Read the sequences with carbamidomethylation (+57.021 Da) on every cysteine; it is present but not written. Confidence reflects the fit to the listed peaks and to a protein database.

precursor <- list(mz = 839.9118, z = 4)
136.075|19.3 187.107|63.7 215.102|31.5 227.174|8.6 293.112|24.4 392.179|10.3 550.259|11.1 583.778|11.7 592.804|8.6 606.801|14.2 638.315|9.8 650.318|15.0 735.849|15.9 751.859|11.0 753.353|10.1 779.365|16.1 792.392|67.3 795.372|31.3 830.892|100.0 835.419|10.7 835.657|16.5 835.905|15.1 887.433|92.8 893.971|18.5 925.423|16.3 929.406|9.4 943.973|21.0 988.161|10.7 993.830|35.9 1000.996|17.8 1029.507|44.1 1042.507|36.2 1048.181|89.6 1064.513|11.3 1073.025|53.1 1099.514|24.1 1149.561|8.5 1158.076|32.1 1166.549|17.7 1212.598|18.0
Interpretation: DVYGGAHQTLGLSGNLIASSFGKSATADQEFSK
Assignment confidence: firm, 99%
Mods: none; Elemental formula: C146H226N40O51; Monoisotopic mass: 3355.6321 Da; Intensity explained: 84%; Order not fixed by the main ion series: D1-V2, G4-T9, S20-A25, T26-D28, Q29-K33
Fragment annotation:
136.075|19.3 [immonium Y] 187.107|63.7 [a2+] 215.102|31.5 [b2+] 227.174|8.6 [LI internal] 293.112|24.4 [unknown] 392.179|10.3 [unknown] 550.259|11.1 [b11++] 583.778|11.7 [unknown] 592.804|8.6 [unknown] 606.801|14.2 [b12++] 638.315|9.8 [y5+] 650.318|15.0 [b13++] 735.849|15.9 [b15++] 751.859|11.0 [y14++] 753.353|10.1 [unknown] 779.365|16.1 [unknown] 792.392|67.3 [b16++] 795.372|31.3 [y15++] 830.892|100.0 [y16++] 835.419|10.7 [unknown] 835.657|16.5 [prec-NH3++++] 835.905|15.1 [prec-NH3++++ isotope] 887.433|92.8 [y17++] 893.971|18.5 [unknown] 925.423|16.3 [y8+] 929.406|9.4 [b9+] 943.973|21.0 [y18++] 988.161|10.7 [unknown] 993.830|35.9 [y30+++] 1000.996|17.8 [y19++] 1029.507|44.1 [y20++] 1042.507|36.2 [unknown] 1048.181|89.6 [y31+++] 1064.513|11.3 [b22-H2O++] 1073.025|53.1 [y21++] 1099.514|24.1 [b11+] 1149.561|8.5 [y23-NH3++] 1158.076|32.1 [y23++] 1166.549|17.7 [unknown] 1212.598|18.0 [b12+]

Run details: Sample: Homo sapiens. Proteins were digested with trypsin. Tandem mass spectra were obtained by HCD.